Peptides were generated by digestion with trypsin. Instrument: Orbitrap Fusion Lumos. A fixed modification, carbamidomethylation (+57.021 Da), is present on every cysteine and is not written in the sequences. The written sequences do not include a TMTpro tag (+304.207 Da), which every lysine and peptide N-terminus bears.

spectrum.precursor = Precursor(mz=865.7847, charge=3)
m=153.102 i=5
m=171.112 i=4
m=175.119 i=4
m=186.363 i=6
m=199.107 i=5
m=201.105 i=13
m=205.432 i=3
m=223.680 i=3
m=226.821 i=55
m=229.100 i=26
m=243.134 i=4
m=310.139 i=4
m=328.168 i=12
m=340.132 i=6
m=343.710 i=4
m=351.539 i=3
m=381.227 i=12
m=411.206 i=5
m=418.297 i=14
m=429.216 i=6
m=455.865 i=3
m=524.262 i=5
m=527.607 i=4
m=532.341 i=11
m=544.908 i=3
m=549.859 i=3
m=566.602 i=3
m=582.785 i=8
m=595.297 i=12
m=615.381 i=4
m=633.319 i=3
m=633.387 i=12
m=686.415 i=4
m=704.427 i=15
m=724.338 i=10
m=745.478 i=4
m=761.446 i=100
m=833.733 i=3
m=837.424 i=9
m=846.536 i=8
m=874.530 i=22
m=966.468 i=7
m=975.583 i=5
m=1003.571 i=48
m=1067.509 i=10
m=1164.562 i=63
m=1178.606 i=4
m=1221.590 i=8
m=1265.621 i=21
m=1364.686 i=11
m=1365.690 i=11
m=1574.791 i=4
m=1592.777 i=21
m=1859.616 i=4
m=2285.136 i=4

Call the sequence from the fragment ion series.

The neutral mass is 2594.332 Da for the 3+ precursor at m/z 865.7847.

y series, read from the C-terminus, starting from water plus a proton (19.018):
y1 175.119: +156.101 = R
y3 524.262: +349.143 = a gap (could be W + Y, in either order)
y4 595.297: +71.035 = A
y5 724.338: +129.041 = E
y6 837.424: +113.086 = L/I
y7 966.468: +129.044 = E
y8 1067.509: +101.041 = T
y9 1164.562: +97.053 = P
y10 1265.621: +101.059 = T
y11 1364.686: +99.065 = V
y13 1592.777: +228.091 = a gap (could be M + P, or N + N, in either order)
Taking the last y ion from MH+ leaves 1002.56 = a gap, not read here

Here is the b series, read from the N-terminus and starting from a proton (1.007):
b1 418.297: +417.290 = L/I with the terminal +304.21
b2 532.341: +114.044 = N
b3 633.387: +101.046 = T
b4 704.427: +71.040 = A
b5 761.446: +57.019 = G
b6 874.530: +113.084 = L/I
b7 1003.571: +129.041 = E

Putting the steps together: LNTAGLE{228.091}VTPTELEA{349.143}R. This is not a full sequence. Each L may be isoleucine.

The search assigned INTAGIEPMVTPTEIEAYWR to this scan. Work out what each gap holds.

228.091 = PM (calculated 228.093)
349.143 = YW (calculated 349.143)
Whole peptide: calculated 2594.338 Da, measured 2594.332.

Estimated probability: 99%
Peak annotations: GI internal 171.112, y1 175.119, TP internal 199.107, PM-CO internal 201.105, PM internal 229.100, IE internal 243.134, PMV internal 328.168, b1 418.297, PMVT internal 429.216, y3 524.262, b2 532.341, y9(2+) 582.785, y4 595.297, b3-H2O 615.381, b3 633.387, b4-H2O 686.415, b4 704.427, y5 724.338, b5 761.446, y6 837.424, a6 846.536, b6 874.530, y7 966.468, a7 975.583, b7 1003.571, y8 1067.509, y9 1164.562, y10 1265.621, y11 1364.686, y11+i 1365.690, y13 1592.777